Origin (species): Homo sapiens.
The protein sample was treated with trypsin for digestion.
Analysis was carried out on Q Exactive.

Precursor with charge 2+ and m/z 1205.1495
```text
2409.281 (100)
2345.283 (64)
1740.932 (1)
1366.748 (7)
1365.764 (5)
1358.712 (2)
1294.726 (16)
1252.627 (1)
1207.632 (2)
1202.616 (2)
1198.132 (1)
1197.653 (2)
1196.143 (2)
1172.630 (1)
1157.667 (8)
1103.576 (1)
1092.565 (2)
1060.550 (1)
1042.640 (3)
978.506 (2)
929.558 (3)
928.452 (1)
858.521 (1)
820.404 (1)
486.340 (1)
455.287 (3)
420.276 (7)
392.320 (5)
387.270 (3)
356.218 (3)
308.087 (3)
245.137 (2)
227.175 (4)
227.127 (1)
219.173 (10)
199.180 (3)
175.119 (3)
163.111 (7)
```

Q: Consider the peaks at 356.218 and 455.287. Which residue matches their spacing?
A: gap=99.069; residue=valine (V); residue mass=99.068

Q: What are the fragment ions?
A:
- 2409.281: precursor
- 1294.726: y11
- 1157.667: y10
- 1365.764: y12
- 227.175: b2
- 356.218: b3
- 175.119: y1
- 929.558: y8
- 455.287: b4
- 199.180: a2
- 387.270: y3
- 1042.640: y9
- 1196.143: precursor-H2O²⁺
- 858.521: y7
- 1252.627: b11
- 486.340: y4

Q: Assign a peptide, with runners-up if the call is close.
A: LLEVVDDM[+15.9949]LAHDIAQLMVLVR
P(correct): 99%
Other contenders: none close

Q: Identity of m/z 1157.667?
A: The signal at m/z 1157.667 corresponds to y10, namely the last 10 residues (DIAQLMVLVR), charge 1+.

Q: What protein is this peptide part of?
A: EH domain-containing protein 3 (EHD3, Q9NZN3), residues 378 to 398.

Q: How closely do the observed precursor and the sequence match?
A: Calculated m/z 1205.1476 implies an error of +1.5 ppm.

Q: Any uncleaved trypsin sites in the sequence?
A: No.